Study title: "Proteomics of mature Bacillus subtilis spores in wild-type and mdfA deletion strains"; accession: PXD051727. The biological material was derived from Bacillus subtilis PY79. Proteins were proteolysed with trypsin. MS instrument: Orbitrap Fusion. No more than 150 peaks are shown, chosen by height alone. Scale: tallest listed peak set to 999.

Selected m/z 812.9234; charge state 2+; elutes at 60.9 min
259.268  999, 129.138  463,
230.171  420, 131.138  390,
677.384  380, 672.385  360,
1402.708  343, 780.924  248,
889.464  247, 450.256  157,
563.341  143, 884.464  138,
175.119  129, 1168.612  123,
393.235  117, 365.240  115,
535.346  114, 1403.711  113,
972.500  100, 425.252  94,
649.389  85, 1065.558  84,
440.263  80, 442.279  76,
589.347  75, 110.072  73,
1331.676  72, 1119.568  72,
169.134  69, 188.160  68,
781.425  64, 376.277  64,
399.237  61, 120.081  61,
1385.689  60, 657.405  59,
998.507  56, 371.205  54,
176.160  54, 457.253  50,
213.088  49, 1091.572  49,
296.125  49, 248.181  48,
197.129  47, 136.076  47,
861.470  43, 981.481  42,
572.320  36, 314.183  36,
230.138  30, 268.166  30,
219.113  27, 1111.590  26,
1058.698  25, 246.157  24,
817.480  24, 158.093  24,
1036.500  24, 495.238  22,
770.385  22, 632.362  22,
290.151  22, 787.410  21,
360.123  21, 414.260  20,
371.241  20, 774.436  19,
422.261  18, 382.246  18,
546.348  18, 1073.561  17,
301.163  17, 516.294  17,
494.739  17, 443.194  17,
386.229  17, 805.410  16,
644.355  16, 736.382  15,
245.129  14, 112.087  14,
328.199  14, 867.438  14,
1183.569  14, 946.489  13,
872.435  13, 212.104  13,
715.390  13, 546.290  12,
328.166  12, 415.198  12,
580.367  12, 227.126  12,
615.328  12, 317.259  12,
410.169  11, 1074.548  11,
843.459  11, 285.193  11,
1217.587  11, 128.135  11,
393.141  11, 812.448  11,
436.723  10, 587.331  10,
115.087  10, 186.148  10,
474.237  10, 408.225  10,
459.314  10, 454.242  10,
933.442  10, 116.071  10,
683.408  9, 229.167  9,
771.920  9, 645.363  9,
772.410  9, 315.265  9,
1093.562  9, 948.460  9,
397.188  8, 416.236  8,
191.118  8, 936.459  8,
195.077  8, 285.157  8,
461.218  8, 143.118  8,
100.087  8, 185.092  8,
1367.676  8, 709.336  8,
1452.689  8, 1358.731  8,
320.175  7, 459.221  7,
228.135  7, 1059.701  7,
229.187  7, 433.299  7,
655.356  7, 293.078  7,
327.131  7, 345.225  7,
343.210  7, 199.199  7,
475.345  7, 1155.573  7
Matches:
- (+229.16)-YGLNPDM(+15.99)FPVAR: very strong, 99%
Chemical formula: C71[13C]4H114N17[15N]O20S
Theoretical neutral mass: 1623.8282 Da
Mass error: +2.5 ppm
Intensity explained: 57%
Protein match: Uncharacterized protein YqhO (yqhO, P54513)
Precursor neutral mass: 1623.832 Da
Residues whose order the peaks leave open: none
What each peak is:
175.119	y(1)
246.157	y(2)
345.225	y(3)
442.279	y(4)
589.347	y(5)
736.382	y(6)
948.460	y(8)
393.235	b(1)
450.256	b(2)
563.341	b(3)
677.384	b(4)
774.436	b(5)
889.464	b(6)
1036.500	b(7)
1183.569	b(8)
158.093	y(1)-NH3
328.199	y(3)-NH3
425.252	y(4)-NH3
572.320	y(5)-NH3
672.385	y(6)-CH4SO
787.410	y(7)-CH4SO
884.464	y(8)-CH4SO
998.507	y(9)-CH4SO
1111.590	y(10)-CH4SO
1168.612	y(11)-CH4SO
872.435	b(6)-NH3
972.500	b(7)-CH4SO
1119.568	b(8)-CH4SO
365.240	a(1)
422.261	a(2)
535.346	a(3)
649.389	a(4)
861.470	a(6)
1155.573	a(8)
780.924	p-CH4SO^2
268.166	internal PVA
285.157	internal GLN
327.131	internal NPD
360.123	internal PDM(+15.99)
112.087	immonium R-NH3
120.081	immonium F
136.076	immonium Y
230.171	tag ion
128.135	reporter ion
129.138	reporter ion
131.138	reporter ion
781.425	p-CH4SO^2 13C